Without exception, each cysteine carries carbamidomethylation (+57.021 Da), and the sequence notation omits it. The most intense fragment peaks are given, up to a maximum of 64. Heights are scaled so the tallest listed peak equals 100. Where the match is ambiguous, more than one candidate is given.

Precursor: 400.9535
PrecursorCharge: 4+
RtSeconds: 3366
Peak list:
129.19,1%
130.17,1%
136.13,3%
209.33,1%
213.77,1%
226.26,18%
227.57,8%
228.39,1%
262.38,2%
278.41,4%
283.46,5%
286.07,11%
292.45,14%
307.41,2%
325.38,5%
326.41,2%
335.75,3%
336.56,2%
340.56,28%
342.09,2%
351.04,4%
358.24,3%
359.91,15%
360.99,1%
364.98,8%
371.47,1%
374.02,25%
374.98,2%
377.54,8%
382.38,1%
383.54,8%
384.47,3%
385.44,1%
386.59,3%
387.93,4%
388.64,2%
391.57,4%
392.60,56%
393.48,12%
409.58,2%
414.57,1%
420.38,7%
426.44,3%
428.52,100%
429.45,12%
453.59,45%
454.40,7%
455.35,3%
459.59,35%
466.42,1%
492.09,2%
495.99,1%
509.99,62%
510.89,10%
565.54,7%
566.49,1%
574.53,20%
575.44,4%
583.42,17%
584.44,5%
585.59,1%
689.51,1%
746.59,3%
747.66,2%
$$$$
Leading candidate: [+42.0106]-MRSSASRLSSFSSR
ID confidence: 80%
Neutral mass: 1599.785 Da
Fragment annotation:
292.45	y5²⁺
335.75	y6²⁺
340.56	b9³⁺
392.60	y7²⁺
509.99	b9²⁺
583.42	y5
584.44	y5 iso1

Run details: The sample under study is from Homo sapiens. Experimental condition: material: carotid atherosclerotic plaque tissue; clinical group: carotid atherosclerosis; method: SDS-PAGE in-gel tryptic digest, label-free LC-MS/MS; fraction: gel band 7. Protein cleavage by trypsin. Fragmented using CID. MS2 resolution: low (0.5 m/z tolerance).